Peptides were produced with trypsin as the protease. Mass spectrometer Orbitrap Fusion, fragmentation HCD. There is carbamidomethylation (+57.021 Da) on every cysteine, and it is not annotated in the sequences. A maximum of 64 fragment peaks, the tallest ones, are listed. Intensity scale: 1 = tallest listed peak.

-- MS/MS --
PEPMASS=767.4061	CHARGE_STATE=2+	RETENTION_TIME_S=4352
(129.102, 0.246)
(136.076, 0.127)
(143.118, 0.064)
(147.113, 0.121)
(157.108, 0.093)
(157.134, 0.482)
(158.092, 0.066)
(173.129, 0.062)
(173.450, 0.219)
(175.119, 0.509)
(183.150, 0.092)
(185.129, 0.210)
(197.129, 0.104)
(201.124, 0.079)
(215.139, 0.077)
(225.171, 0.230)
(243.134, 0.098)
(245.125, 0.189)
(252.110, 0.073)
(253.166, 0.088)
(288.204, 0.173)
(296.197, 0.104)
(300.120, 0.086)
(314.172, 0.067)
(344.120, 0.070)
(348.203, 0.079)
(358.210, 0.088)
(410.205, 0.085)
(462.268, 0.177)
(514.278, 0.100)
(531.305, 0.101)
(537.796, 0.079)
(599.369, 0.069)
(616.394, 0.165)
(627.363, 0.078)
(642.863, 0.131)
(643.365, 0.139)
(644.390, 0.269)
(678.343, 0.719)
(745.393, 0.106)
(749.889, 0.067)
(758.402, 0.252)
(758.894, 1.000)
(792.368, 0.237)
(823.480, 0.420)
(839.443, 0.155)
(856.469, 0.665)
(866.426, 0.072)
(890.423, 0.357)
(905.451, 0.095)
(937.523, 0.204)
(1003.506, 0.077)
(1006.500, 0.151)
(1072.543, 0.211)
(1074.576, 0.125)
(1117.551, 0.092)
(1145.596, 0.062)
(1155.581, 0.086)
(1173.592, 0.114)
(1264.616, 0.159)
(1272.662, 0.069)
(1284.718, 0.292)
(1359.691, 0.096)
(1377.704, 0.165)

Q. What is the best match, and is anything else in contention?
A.
1. RIFNLPDSETVSR: very strong

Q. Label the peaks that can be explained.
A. y1-H2O 157.108 | y1-NH3 158.092 | internal TV-CO 173.129 | y1 175.119 | internal TV 201.124 | y2-NH3 245.125 | b2-NH3 253.166 | internal PDS 300.120 | y4 462.268 | b4-NH3 514.278 | b4 531.305 | a5 616.394 | b5-NH3 627.363 | b5 644.390 | y6 678.343 | parent-H2O^2 758.402 | parent-NH3^2 758.894 | b7-NH3 839.443 | b7 856.469 | y8 890.423 | y9 1003.506 | b9 1072.543 | y10 1117.551 | a10 1145.596 | b10-H2O 1155.581 | b10 1173.592 | y11 1264.616 | b11 1272.662 | b12 1359.691 | y12 1377.704

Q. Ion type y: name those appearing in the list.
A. y1, y4, y6, y8, y9, y10, y11 and y12.

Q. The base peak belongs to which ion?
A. m/z 758.894 is due to parent-NH3^2, that is, the whole peptide after loss of ammonia.

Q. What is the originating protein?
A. DNA polymerase I (polA, D5RBN6), residues 722 to 734.

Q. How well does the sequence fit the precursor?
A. Calculated m/z: 767.4046; error: +1.9 ppm.